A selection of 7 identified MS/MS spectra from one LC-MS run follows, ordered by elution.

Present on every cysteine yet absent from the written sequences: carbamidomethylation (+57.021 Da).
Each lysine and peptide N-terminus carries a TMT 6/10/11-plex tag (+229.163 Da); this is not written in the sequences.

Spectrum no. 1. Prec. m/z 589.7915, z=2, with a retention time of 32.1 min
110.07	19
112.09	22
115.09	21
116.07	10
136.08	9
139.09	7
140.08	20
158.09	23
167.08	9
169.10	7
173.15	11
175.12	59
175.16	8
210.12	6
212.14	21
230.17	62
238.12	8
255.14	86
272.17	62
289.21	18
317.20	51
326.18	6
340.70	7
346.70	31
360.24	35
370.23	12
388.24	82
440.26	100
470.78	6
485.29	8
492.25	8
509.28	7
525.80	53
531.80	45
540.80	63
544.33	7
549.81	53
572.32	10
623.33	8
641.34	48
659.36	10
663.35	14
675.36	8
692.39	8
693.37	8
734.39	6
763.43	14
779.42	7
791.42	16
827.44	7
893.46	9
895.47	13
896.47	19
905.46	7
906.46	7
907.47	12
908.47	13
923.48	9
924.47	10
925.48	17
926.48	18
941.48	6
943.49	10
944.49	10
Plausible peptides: {"SAPSS(+79.97)PAPR": "probable", "SAPS(+79.97)SPAPR": "unlikely"}
Too few site-determining ions to place the modification firmly.
Interpreted peaks, taking the likeliest candidate:
112.09  R-NH3 immonium
158.09  y1-NH3
169.10  int. AP
175.12  y1
230.17  tag ion
255.14  y2-NH3
272.17  y2
289.21  a1
317.20  b1
326.18  y3-NH3
360.24  a2
370.23  b2-H2O
388.24  b2
440.26  y4
485.29  b3
509.28  y5-H3PO4
540.80  precursor-H3PO4(2+)
544.33  a4
572.32  b4
641.34  b5-H3PO4
693.37  y7-H3PO4

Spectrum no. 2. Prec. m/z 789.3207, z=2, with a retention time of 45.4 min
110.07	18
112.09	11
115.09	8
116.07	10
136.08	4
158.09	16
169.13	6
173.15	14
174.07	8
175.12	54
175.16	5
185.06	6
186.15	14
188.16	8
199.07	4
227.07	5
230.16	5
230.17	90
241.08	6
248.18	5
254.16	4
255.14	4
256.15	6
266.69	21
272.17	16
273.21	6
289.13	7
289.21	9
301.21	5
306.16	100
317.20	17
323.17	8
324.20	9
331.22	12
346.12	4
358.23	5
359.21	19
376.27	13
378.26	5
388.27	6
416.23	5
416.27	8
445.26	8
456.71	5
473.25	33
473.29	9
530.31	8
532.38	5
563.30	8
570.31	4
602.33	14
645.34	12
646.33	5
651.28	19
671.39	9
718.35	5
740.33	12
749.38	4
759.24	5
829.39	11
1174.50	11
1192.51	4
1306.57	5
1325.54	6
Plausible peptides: {"SVGGDS(+79.97)DTEDMR": "confident"}
Interpreted peaks:
112.09  R-NH3 immonium
158.09  y1-NH3
175.12  y1
230.17  tag ion
289.13  y2-NH3
289.21  a1
306.16  y2
317.20  b1
346.12  int. DTE
388.27  a2
416.27  b2
473.29  b3
530.31  b4
645.34  b5
651.28  y5
740.33  precursor-H3PO4(2+)
829.39  b7-H3PO4
1174.50  b10-H3PO4

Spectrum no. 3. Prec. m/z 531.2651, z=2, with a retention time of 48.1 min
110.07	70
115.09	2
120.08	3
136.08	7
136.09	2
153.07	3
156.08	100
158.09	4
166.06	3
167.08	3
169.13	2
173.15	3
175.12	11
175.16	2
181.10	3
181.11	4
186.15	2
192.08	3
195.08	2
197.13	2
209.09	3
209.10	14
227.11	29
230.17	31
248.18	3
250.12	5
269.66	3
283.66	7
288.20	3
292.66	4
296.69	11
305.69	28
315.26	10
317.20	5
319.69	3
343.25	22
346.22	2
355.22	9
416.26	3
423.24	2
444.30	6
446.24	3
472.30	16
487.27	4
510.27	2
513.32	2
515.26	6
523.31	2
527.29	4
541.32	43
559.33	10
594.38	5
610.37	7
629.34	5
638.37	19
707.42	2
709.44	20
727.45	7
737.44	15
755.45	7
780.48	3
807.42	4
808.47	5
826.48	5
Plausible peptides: {"LES(+79.97)PVAH": "confident"}
Interpreted peaks:
110.07  H immonium
156.08  y1
169.13  int. PV-CO
197.13  int. PV
209.10  y2-H2O
227.11  y2
230.17  tag ion
315.26  a1
343.25  b1
423.24  y4
444.30  a2
472.30  b2
541.32  b3-H3PO4
638.37  b4-H3PO4
737.44  b5-H3PO4
808.47  b6-H3PO4

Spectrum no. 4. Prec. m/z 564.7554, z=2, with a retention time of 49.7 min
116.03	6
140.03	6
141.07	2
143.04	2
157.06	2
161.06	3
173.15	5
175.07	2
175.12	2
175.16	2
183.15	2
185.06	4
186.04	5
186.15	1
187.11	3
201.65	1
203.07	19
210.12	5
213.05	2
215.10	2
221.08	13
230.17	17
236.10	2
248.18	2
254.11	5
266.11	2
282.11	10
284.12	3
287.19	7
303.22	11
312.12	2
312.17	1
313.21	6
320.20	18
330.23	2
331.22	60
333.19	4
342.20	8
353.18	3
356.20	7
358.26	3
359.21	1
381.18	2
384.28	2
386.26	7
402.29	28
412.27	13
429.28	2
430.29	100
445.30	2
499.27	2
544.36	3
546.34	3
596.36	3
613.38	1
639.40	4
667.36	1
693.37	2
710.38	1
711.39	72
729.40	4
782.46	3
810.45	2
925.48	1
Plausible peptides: {"TVPS(+79.97)DVDS": "confident"}
Interpreted peaks:
187.11  int. DV-CO
203.07  y2-H2O
215.10  int. DV
221.08  y2
230.17  tag ion
303.22  a1
331.22  b1
402.29  a2
412.27  b2-H2O
430.29  b2
596.36  b4-H3PO4
711.39  b5-H3PO4
810.45  b6-H3PO4
925.48  b7-H3PO4

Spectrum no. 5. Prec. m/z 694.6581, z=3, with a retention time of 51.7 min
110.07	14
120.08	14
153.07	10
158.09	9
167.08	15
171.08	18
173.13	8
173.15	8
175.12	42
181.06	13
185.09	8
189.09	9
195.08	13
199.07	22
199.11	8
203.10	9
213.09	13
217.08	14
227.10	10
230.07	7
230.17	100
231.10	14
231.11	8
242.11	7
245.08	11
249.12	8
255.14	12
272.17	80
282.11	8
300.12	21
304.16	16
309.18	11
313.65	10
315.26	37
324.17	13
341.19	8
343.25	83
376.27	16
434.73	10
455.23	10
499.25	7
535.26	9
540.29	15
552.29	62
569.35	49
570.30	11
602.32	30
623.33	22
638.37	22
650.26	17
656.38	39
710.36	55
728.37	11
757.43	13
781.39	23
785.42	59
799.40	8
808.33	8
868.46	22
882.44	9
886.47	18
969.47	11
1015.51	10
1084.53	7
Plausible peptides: {"IPESETESTASAPNS(+79.97)PR": "confident"}
Interpreted peaks:
158.09  y1-NH3
171.08  int. ST-H2O
175.12  y1
189.09  int. ST
199.07  int. ES-H2O
199.11  int. PE-CO
203.10  int. ET-CO
213.09  int. ET-H2O
217.08  int. ES
227.10  int. PE
230.17  tag ion
231.10  int. ET
255.14  y2-NH3
272.17  y2
315.26  a1
341.19  y3-H3PO4
343.25  b1
455.23  y4-H3PO4
552.29  y5-H3PO4
569.35  b3
623.33  y6-H3PO4
638.37  b4-H2O
650.26  y5
656.38  b4
710.36  y7-H3PO4
757.43  a5
781.39  y8-H3PO4
785.42  b5
808.33  y7
868.46  b6-H2O
882.44  y9-H3PO4
886.47  b6
969.47  y10-H3PO4
1015.51  b7
1084.53  b8-H2O

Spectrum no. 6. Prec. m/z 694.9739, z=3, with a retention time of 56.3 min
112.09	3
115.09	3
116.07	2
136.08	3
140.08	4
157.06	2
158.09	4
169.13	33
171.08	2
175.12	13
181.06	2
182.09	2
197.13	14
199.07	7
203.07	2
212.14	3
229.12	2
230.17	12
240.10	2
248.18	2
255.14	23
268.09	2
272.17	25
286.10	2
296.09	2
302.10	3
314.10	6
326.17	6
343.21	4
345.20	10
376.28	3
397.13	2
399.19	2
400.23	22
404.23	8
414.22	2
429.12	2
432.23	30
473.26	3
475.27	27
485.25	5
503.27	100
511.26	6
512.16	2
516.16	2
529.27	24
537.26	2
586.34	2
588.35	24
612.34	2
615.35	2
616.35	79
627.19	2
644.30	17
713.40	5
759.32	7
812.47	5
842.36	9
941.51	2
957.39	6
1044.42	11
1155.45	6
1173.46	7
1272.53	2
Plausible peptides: {"DSAIPVESDT(+79.97)DDEGAPR": "probable", "DSAIPVES(+79.97)DTDDEGAPR": "unlikely"}
Too few site-determining ions to place the modification firmly.
Interpreted peaks, taking the likeliest candidate:
112.09  R-NH3 immonium
158.09  y1-NH3
169.13  int. PV-CO
175.12  y1
197.13  int. PV
203.07  int. SD
229.12  int. VE
230.17  tag ion
255.14  y2-NH3
272.17  y2
302.10  int. DEG
326.17  int. PVE
343.21  y3
345.20  b1
400.23  y4
404.23  a2
414.22  b2-H2O
432.23  b2
475.27  a3
485.25  b3-H2O
503.27  b3
511.26  y5-H2O
529.27  y5
588.35  a4
616.35  b4
644.30  y6
713.40  b5
759.32  y7
812.47  b6
842.36  y8-H3PO4
941.51  b7
957.39  y9-H3PO4
1044.42  y10-H3PO4
1173.46  y11-H3PO4
1272.53  y12-H3PO4

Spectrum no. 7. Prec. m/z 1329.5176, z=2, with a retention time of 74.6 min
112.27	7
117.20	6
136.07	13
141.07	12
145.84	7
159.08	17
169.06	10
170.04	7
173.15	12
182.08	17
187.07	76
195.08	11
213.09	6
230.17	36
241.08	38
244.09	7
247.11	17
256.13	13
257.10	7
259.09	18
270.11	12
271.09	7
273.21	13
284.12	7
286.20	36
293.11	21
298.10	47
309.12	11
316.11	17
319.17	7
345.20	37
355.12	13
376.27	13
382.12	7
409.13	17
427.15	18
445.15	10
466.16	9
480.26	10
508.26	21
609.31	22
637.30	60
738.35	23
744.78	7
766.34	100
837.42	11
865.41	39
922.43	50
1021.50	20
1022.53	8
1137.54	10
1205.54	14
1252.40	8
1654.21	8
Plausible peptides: {"DYEEVGVDS(+79.97)VEGEGEEEGEEY": "probable"}
Interpreted peaks:
136.07  Y immonium
159.08  int. EG-CO
169.06  int. EG-H2O
182.08  y1
187.07  int. EG
230.17  tag ion
241.08  int. EE-H2O
244.09  int. GEG
259.09  int. EE
293.11  y2-H2O
298.10  int. EGE-H2O
316.11  int. EGE
345.20  b1
445.15  int. EGEE
480.26  a2
508.26  b2
609.31  a3
637.30  b3
738.35  a4
766.34  b4
837.42  a5
865.41  b5
922.43  b6
1021.50  b7
1205.54  b9-H3PO4

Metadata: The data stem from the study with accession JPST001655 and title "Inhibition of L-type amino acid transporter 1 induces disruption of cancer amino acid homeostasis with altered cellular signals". Organism: Homo sapiens. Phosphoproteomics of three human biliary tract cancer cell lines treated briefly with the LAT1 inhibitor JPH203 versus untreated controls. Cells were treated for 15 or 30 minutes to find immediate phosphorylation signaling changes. Tryptic phosphopeptides enriched by Fe(III)-IMAC, TMT 10-plex labeled, mixed, high pH C18 fractionated; nano LC-MS/MS on Q Exactive, MS2-based TMT quantitation. The sample: material: biliary tract cancer cells; strain: KKU-100; time: 15 min; extract: Fe(III)-IMAC phosphopeptide enrichment. Proteolytic enzyme: trypsin. The instrument in this experiment was Q Exactive.